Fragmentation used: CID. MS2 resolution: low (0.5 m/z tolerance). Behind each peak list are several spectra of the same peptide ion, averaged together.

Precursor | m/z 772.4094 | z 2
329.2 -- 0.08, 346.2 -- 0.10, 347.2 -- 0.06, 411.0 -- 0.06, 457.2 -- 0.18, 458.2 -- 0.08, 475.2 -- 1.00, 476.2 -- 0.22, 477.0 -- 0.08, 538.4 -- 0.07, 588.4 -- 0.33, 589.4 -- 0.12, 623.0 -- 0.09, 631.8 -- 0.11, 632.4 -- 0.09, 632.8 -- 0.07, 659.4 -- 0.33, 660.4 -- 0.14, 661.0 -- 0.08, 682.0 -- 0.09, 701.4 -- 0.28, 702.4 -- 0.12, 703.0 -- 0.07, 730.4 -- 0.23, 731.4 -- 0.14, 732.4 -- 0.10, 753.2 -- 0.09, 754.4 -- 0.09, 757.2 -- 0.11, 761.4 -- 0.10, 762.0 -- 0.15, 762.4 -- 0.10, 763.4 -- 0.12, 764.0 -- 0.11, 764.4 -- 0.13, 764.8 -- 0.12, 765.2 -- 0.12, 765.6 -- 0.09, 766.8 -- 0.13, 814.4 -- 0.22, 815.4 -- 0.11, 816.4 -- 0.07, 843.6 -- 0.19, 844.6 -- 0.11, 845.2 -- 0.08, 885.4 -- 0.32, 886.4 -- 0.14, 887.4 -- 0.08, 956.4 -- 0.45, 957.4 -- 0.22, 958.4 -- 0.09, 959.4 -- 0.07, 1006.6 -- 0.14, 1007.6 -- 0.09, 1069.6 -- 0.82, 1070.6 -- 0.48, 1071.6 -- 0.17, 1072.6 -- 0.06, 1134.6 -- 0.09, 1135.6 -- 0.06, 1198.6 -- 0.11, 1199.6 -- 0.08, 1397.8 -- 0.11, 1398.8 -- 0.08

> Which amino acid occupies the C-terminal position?
Lysine, symbol K.

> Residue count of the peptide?
A total of 14 residues.

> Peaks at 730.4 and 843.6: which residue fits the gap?
The observed gap, 113.2, agrees with the residue mass of leucine or isoleucine (L/I), 113.1.

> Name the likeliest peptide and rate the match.
Q[Gln->pyro-Glu]AVQQYLAAIEQAK 0.99

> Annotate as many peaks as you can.
475.2 -> y4, 1069.6 -> b10, 1070.6 -> b10 iso1, 956.4 -> b9, 588.4 -> y5, 659.4 -> y6, 885.4 -> b8, 701.4 -> b6, 730.4 -> y7, 476.2 -> y4 iso1, 957.4 -> b9 iso1, 814.4 -> b7, 843.6 -> y8, 457.2 -> y4-18, 660.4 -> y6 iso1, 886.4 -> b8 iso1, 1006.6 -> y9, 731.4 -> y7 iso1, 589.4 -> y5 iso1, 702.4 -> b6 iso1, 763.4 -> prec-18^2, 815.4 -> b7 iso1, 1397.8 -> b13, 844.6 -> y8 iso1, 1198.6 -> b11, 631.8 -> y11^2, 346.2 -> y3, 1007.6 -> y9 iso1, 1134.6 -> y10, 1398.8 -> b13 iso1, 1199.6 -> b11 iso1, 329.2 -> y3-17, 538.4 -> b5, 1135.6 -> y10 iso1

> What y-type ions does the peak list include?
y3, y4, y5, y6, y7, y8, y9, y10 and y11.

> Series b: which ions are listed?
b5, b6, b7, b8, b9, b10, b11 and b13.

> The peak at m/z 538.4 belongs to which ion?
The identity of the m/z 538.4 peak is b5: the first 5 residues (QAVQQ), charge 1+.

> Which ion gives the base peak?
The annotation at m/z 475.2 is y4, which stands for the last 4 residues (EQAK), charge 1+.